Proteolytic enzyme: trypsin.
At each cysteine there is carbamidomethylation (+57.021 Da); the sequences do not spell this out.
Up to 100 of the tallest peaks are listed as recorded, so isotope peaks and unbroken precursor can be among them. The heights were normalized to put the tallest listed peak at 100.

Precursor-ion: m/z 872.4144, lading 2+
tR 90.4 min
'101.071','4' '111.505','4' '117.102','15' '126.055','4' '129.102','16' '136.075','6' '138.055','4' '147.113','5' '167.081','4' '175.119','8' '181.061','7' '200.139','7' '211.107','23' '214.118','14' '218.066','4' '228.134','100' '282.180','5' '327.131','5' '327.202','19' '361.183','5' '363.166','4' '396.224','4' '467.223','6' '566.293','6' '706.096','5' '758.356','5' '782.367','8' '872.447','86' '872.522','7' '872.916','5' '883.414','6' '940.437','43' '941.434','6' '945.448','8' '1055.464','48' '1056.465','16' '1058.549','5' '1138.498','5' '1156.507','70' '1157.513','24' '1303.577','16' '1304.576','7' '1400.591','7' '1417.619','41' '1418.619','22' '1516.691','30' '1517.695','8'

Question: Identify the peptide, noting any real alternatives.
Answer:
1) VQVNFTDGTSEVYER (99%)

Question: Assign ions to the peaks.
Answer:
y1: 175.119
y3: 467.223
y4: 566.293
y6: 782.367
y7: 883.414
y8: 940.437
y9: 1055.464
y10: 1156.507
y11: 1303.577
y12: 1417.619
y13: 1516.691
b2: 228.134
b3: 327.202
y10-H2O: 1138.498
y12-NH3: 1400.591
b2-NH3: 211.107
a2: 200.139
internal-VN: 214.118
internal-VNF: 361.183
internal-NFT: 363.166
Imm-Q: 101.071
Imm-Y: 136.075
y8 13C: 941.434
y9 13C: 1056.465
y10 13C: 1157.513
y11 13C: 1304.576
y12 13C: 1418.619
y13 13C: 1517.695

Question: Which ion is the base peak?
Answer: Identity of m/z 228.134: b2 - the first 2 residues (VQ), charge 1+.